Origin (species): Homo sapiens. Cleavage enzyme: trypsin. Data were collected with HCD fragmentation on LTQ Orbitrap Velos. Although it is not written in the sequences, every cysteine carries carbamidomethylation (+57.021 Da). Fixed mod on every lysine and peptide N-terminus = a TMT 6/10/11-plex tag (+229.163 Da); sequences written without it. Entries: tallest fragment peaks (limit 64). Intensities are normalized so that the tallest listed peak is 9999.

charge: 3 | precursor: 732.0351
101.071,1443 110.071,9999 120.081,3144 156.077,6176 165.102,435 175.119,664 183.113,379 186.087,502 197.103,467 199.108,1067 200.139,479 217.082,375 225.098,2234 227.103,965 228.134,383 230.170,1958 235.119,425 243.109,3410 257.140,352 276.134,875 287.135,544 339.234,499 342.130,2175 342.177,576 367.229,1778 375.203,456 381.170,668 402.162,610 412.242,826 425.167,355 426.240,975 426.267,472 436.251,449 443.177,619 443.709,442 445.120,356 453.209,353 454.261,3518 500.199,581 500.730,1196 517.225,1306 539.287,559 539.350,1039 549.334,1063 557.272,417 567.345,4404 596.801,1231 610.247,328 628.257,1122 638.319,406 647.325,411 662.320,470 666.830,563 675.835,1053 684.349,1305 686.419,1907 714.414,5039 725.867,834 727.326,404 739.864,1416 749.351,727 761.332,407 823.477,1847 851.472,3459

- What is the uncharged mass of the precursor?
  Take the m/z, subtract 1.00728, multiply what remains by 3, and you get 2193.083 Da.

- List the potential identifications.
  {"HSLFHPEDTGQVFQVSH": "near certain, 99%"}

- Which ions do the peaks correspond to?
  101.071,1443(imm. Q) 110.071,9999(imm. H) 120.081,3144(imm. F) 156.077,6176(y1) 165.102,435(none) 175.119,664(none) 183.113,379(none) 186.087,502(internal GQ) 197.103,467(none) 199.108,1067(internal PE-CO) 200.139,479(internal QV-CO) 217.082,375(internal DT) 225.098,2234(y2-H2O) 227.103,965(internal PE) 228.134,383(internal QV) 230.170,1958(cleaved tag) 235.119,425(internal HP) 243.109,3410(y2) 257.140,352(none) 276.134,875(internal FQ) 287.135,544(internal TGQ) 339.234,499(a1) 342.130,2175(internal PED) 342.177,576(y3) 367.229,1778(b1) 375.203,456(internal QVF) 381.170,668(none) 402.162,610(internal DTGQ) 412.242,826(none) 425.167,355(none) 426.240,975(b5^2) 426.267,472(a2) 436.251,449(b2-H2O) 443.177,619(internal PEDT) 443.709,442(none) 445.120,356(none) 453.209,353(y4-NH3) 454.261,3518(b2) 500.199,581(internal PEDTG) 500.730,1196(none) 517.225,1306(none) 539.287,559(b7^2) 539.350,1039(a3) 549.334,1063(b3-H2O) 557.272,417(none) 567.345,4404(b3) 596.801,1231(b8^2) 610.247,328(none) 628.257,1122(internal PEDTGQ) 638.319,406(b9-H2O^2) 647.325,411(b9^2) 662.320,470(none) 666.830,563(b10-H2O^2) 675.835,1053(b10^2) 684.349,1305(none) 686.419,1907(a4) 714.414,5039(b4) 725.867,834(none) 727.326,404(none) 739.864,1416(b11^2) 749.351,727(none) 761.332,407(none) 823.477,1847(a5) 851.472,3459(b5)

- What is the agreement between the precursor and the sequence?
  theoretical_mz=732.0341; error=+1.3 ppm.

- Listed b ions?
  b1, b2, b3, b4, b5, b7, b8, b9, b10 and b11.

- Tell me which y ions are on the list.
  y1, y2 and y3.

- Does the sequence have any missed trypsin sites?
  No, none.